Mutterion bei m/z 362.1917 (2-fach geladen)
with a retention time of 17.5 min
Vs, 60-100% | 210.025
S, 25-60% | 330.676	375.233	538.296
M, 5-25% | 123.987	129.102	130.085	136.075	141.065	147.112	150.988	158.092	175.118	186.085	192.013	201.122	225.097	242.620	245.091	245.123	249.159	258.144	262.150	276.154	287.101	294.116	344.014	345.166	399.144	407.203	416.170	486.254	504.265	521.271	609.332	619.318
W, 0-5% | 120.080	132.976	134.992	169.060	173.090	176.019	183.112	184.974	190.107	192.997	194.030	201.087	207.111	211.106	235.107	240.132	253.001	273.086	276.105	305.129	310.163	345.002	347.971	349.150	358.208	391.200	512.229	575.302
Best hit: GGAYSLR (85%)
Chemical formula: C31H50N10O10
Theoretical neutral mass: 722.3711 Da
Precursor mass error: -3.2 ppm
Share of listed intensity explained: 26%
Backbone bonds with an ion: 4 of 6
Protein: Angiopoietin-related protein 6 (ANGPTL6, Q8NI99)
Location: 453-459
Taxon: Homo sapiens
Measured neutral mass: 722.369 Da
Annotation: imm(Y) at 136.075, a3 at 158.092, y1 at 175.118, b3 at 186.085, b4 at 349.150, y3-NH3 at 358.208, y3 at 375.233, y4-NH3 at 521.271, y4 at 538.296, y5 at 609.332

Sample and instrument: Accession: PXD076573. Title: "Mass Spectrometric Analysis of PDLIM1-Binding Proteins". The sample analysed here came from Homo sapiens. Experimental condition: strain: HTR8/SVneo; material: cell lysate; extract: immunoprecipitation (protein A/G beads), SDS-PAGE. Protease used: trypsin. Instrument: LTQ Orbitrap Elite; fragmentation: HCD.